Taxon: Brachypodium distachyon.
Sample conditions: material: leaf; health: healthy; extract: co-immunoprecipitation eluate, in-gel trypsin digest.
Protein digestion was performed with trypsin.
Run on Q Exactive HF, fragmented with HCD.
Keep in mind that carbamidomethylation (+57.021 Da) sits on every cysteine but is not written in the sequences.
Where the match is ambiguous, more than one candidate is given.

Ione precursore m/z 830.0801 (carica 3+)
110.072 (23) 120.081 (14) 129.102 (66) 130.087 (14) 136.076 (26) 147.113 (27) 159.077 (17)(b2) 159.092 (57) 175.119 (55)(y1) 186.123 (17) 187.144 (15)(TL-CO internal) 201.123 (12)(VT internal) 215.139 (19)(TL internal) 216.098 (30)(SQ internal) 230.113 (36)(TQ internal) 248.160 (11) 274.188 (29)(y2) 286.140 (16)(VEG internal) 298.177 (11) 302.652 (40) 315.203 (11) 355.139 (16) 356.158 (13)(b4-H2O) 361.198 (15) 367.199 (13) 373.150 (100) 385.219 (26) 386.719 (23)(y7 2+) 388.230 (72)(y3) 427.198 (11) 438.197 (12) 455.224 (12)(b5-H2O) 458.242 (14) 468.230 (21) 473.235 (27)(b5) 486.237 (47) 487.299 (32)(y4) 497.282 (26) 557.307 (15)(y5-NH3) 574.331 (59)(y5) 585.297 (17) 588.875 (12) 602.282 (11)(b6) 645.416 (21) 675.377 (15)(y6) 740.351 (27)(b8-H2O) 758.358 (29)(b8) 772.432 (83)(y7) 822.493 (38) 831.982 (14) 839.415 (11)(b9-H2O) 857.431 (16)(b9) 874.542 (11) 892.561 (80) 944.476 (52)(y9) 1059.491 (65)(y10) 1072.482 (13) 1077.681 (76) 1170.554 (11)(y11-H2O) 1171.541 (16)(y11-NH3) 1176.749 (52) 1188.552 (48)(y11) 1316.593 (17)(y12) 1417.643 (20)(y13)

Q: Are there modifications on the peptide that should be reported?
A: No, none to report.

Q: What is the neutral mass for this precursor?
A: 2487.218 Da = 3 × (m/z − 1.00728).

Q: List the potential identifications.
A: GTSQVEGVVTLTQEDDGPTSVNVR
Confidence: 99%

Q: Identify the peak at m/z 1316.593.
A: The signal at m/z 1316.593 corresponds to y12, namely the last 12 residues (QEDDGPTSVNVR), charge 1+.

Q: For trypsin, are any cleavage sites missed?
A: Missed cleavages: none.

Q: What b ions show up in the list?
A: b2, b5, b6, b8 and b9.